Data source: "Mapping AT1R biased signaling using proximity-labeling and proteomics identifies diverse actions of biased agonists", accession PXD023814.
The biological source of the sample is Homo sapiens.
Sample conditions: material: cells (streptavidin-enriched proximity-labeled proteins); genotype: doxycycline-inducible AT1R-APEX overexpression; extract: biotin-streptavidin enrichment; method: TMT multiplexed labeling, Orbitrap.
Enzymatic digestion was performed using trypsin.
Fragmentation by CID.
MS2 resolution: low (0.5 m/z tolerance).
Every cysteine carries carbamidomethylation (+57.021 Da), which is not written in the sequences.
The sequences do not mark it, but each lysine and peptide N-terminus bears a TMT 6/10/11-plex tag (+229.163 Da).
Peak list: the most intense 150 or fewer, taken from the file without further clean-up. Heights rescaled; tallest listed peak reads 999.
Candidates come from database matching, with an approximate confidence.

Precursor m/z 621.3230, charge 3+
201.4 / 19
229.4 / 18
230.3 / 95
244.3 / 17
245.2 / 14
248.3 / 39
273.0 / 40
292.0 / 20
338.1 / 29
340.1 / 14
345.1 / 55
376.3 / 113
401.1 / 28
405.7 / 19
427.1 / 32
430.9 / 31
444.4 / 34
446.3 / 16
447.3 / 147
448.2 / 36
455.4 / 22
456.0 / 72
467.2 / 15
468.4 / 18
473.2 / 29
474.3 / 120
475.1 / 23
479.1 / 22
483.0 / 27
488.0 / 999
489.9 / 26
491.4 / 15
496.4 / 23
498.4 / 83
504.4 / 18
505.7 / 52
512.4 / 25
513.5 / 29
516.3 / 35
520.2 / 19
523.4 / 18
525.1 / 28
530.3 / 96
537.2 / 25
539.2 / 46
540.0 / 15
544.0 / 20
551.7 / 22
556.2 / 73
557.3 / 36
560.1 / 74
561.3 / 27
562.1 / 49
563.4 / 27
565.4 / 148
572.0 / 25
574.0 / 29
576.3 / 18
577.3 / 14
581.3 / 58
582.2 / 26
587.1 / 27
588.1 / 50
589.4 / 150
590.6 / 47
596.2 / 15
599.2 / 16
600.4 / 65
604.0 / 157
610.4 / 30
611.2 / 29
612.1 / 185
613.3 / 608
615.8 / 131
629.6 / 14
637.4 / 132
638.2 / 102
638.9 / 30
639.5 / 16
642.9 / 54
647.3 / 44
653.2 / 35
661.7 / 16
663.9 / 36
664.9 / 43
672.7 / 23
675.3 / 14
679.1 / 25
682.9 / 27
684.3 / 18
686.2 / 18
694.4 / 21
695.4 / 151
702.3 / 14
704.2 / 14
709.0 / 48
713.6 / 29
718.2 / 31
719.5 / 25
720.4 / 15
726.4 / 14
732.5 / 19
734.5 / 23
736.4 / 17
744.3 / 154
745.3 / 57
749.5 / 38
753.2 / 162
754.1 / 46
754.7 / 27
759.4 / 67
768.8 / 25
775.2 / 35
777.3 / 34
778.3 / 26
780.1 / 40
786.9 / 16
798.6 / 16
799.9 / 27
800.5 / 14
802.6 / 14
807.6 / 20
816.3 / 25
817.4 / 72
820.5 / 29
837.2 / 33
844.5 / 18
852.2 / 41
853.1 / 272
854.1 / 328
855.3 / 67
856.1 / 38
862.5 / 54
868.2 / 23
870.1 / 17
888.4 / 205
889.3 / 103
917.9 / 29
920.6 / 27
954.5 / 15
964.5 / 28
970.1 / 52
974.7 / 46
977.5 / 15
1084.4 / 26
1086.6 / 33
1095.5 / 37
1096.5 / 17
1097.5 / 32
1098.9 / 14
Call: DEISVDSLDFNK with a sodium ion in place of a proton (+21.982 Da); the site is not settled, 90%
Observed mass: 1860.947 Da
Peak labels:
376.3	y1
474.3	b2
475.1	b2 13C
488.0	y6 2+
613.3	b9 2+
637.4	y3
695.4	y10 2+
744.3	b11 2+
888.4	b6
889.3	b6 13C